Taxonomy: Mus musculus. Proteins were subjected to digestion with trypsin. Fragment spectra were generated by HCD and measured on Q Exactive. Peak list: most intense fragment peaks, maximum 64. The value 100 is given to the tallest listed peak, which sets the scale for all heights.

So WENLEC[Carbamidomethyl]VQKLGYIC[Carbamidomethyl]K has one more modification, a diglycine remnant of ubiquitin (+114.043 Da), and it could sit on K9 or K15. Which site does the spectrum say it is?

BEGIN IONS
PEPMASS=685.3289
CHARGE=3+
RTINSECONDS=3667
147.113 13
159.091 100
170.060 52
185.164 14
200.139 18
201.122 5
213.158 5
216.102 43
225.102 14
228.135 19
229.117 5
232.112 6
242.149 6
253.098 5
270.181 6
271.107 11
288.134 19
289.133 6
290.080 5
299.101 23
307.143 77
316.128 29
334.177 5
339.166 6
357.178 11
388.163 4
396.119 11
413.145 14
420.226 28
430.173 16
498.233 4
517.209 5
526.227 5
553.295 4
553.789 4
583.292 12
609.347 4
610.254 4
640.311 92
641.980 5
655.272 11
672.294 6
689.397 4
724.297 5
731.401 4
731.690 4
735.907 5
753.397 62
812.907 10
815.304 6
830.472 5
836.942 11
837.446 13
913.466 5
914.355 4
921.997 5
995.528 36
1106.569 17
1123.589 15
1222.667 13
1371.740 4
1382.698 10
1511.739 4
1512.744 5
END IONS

site: K9 | peptide: WENLEC[Carbamidomethyl]VQK[GG]LGYIC[Carbamidomethyl]K. What is seen for y2 at 307.143, y5 at 640.311 and y6 at 753.397 fits K9 and does not fit K15.

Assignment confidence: 0.90
Marked peaks:
147.113 y1
307.143 y2
420.226 y3
583.292 y4
640.311 y5
753.397 y6
995.528 y7
1123.589 y8
1222.667 y9
1382.698 y10
1511.739 y11
812.907 y12^2
316.128 b2
430.173 b3
672.294 b5
289.133 y2-H2O
1106.569 y8-NH3
553.789 y8-NH3^2
413.145 b3-NH3
526.227 b4-NH3
655.272 b5-NH3
815.304 b6-NH3
914.355 b7-NH3
288.134 a2
200.139 internal NL-CO
228.135 internal NL
290.080 internal EC[Carbamidomethyl]
334.177 internal LGY
339.166 internal ENL-H2O
357.178 internal ENL
388.163 internal C[Carbamidomethyl]VQ
517.209 internal NLEC[Carbamidomethyl]
159.091 imm W
1512.744 y11+i